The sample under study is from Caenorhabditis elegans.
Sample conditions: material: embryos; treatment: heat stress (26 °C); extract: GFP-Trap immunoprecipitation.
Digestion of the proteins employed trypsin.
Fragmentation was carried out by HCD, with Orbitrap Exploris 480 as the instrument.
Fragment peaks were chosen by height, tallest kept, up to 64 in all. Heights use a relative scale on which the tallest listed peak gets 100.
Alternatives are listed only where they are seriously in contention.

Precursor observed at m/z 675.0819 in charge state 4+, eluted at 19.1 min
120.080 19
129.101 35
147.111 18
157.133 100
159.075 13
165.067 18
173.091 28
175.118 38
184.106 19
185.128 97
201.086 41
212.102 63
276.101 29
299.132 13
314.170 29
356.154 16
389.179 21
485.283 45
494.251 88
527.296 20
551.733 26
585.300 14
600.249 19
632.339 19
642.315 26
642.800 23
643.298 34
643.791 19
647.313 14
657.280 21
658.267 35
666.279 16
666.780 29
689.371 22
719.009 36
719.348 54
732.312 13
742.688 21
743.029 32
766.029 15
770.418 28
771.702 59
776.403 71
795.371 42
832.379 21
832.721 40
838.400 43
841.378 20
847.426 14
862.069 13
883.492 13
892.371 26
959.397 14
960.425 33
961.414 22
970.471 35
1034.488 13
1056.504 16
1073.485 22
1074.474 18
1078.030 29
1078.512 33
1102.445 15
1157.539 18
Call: LAEASASQGNEARDEDVAIKAEHASK [almost certain, 99%]
Modified residues: none
Calculated mass: 2696.3002 Da
Precursor error: -0.6 ppm
Matched intensity: 45%
Bond coverage: 14 of 25
Protein match: LIM zinc-binding domain-containing protein (tag-273, A0A061AD47)
Neutral mass: 2696.298 Da
Marked peaks:
* 147.111 = y1
* 642.315 = y6
* 770.418 = y7
* 883.492 = y8
* 527.296 = y10++
* 970.471 = y18++
* 647.313 = y18+++
* 1034.488 = y19++
* 1078.030 = y20++
* 719.009 = y20+++
* 742.688 = y21+++
* 771.702 = y22+++
* 795.371 = y23+++
* 838.400 = y24+++
* 862.069 = y25+++
* 185.128 = b2
* 314.170 = b3
* 643.298 = b13++
* 129.101 = y1-H2O
* 776.403 = y14-NH3++
* 157.133 = a2
* 719.348 = y20+++ M+1
* 743.029 = y21+++ M+1